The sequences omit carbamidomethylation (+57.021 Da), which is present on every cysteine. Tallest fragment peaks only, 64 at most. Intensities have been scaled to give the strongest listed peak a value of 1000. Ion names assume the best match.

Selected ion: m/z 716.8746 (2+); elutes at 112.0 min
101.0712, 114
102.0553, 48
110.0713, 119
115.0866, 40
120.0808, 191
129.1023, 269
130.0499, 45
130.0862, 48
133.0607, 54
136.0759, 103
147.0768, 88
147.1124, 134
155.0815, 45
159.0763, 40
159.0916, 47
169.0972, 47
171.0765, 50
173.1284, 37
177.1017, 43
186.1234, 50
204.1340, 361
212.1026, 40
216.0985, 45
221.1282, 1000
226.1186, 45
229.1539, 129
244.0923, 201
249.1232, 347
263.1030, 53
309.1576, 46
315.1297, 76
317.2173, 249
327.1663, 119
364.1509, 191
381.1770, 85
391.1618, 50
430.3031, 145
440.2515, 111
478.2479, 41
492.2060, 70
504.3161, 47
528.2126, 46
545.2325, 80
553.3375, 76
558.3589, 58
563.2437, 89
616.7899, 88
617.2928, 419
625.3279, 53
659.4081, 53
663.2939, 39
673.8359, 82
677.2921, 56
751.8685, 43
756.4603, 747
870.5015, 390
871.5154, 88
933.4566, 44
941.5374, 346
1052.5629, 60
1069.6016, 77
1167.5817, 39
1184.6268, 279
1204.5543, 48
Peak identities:
mz,ion
147.1124,y1 +K
204.1340,y2 +G
317.2173,y3 +L
430.3031,y4 +I
558.3589,y5 +Q
659.4081,y6 +T
756.4603,y7 +P
870.5015,y8 +N
941.5374,y9 +A
1069.6016,y10 +Q
1184.6268,y11 +D
249.1232,b2 +TF
364.1509,b3 +D
492.2060,b4 +Q
563.2437,b5 +A
677.2921,b6 +N
129.1023,y1-H2O
130.0862,y1-NH3
186.1234,y2-H2O
1052.5629,y10-NH3
545.2325,b5-H2O
221.1282,a2
212.1026,NP internal
216.0985,DQ-CO internal
244.0923,DQ internal
263.1030,FD internal
309.1576,PTQ-H2O internal
315.1297,DQA internal
327.1663,PTQ internal
391.1618,FDQ internal
440.2515,PTQI internal
553.3375,PTQIL internal
101.0712,immonium Q
120.0808,immonium F
Candidate peptides:
1. TFDQANPTQILGK (prob. 99%)
Mods: none; Molecular formula: C63H101N17O21; Precursor error: -0.8 ppm; Backbone bonds with an ion: 11 of 12; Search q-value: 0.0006; Source protein: Phospholipase A-2-activating protein (PLAA, Q9Y263); Residues: 542-554; Taxon: Homo sapiens; Neutral mass: 1431.735 Da

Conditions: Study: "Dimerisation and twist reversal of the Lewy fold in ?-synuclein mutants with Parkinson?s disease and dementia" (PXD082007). The sample was prepared from Homo sapiens. The sample: material: brain; extract: sarkosyl-insoluble fraction; method: label-free LC-MS/MS, Q Exactive Plus. The proteins had been digested by trypsin. Tandem mass spectra were obtained by HCD.